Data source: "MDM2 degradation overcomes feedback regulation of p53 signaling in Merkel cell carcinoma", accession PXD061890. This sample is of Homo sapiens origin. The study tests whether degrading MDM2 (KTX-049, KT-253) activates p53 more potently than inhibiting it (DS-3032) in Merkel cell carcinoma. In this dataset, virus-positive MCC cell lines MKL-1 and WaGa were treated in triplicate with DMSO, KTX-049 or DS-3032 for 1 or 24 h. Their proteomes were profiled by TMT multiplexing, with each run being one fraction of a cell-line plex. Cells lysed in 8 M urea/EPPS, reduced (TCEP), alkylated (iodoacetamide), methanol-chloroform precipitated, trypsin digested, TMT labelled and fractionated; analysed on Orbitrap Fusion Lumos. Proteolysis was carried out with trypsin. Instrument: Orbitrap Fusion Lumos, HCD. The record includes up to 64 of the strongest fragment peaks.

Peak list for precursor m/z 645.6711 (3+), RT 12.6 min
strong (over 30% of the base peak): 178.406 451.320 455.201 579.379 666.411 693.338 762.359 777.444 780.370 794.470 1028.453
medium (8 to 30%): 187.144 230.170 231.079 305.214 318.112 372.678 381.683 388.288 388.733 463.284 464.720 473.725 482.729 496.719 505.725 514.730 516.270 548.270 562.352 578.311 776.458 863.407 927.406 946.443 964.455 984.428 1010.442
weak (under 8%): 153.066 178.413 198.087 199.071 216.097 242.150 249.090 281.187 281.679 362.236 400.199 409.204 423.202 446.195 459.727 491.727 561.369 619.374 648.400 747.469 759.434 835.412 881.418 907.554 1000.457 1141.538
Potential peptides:
#1 [TMTpro]-GTDDSM[Oxidation]TLQSQK[TMTpro] 99%
PTMs: a TMTpro tag on the N-terminus, oxidation on M6 and a TMTpro tag on K12 | Chemical formula: C67[13C]14H137N17[15N]4O30S | Share of listed intensity explained: 69% | From protein: Histone deacetylase complex subunit SAP18 (SAP18, O00422) | Protein's organism: Homo sapiens | Measured neutral mass: 1933.991 Da | Order not fixed by the main ion series: none
Assigned peaks: 198.087 internal QS-H2O | 216.097 internal QS | 231.079 internal M[Oxidation]T-H2O | 242.150 internal LQ | 249.090 internal M[Oxidation]T | 281.679 y2-NH3++ | 305.214 intact tag | 362.236 b1 | 388.733 y4-H2O++ | 451.320 y1 | 463.284 b2 | 561.369 y2-H2O | 562.352 y2-NH3 | 578.311 b3 | 579.379 y2 | 648.400 y3-H2O | 666.411 y3 | 693.338 b4 | 762.359 b5-H2O | 776.458 y4-H2O | 777.444 y4-NH3 | 780.370 b5 | 794.470 y4 | 863.407 b6-CH4SO | 907.554 y5 | 927.406 b6 | 964.455 b7-CH4SO | 1000.457 a7 | 1010.442 b7-H2O | 1028.453 b7 | 1141.538 b8